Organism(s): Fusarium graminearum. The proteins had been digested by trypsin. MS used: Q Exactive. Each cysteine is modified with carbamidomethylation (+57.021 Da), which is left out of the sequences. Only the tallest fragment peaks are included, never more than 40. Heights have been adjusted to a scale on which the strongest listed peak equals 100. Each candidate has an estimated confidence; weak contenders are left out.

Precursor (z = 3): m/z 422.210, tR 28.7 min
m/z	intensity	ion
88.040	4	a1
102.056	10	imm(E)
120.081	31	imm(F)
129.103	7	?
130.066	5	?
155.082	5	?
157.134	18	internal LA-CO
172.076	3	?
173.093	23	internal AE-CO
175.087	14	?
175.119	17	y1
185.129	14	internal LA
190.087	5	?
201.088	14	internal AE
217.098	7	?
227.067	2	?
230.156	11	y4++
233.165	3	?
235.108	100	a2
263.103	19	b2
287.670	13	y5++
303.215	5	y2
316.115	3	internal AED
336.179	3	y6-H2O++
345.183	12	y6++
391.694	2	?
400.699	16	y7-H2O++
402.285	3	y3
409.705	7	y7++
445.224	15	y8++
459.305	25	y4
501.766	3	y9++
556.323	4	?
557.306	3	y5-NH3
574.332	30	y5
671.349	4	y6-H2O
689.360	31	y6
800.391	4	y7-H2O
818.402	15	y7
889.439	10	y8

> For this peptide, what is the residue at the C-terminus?
R = arginine.

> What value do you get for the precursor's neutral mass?
1263.608 Da. Working: subtract the proton mass 1.00728 from the m/z, then multiply by 3.

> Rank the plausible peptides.
DFLAEDN[Deamidated]GVKR [0.99]

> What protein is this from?
NADP-dependent oxidoreductase domain-containing protein (FUG_LOCUS562588, A0A2H3GPW0, Gibberella zeae), residues 67 to 77 (shared; other genes: 1).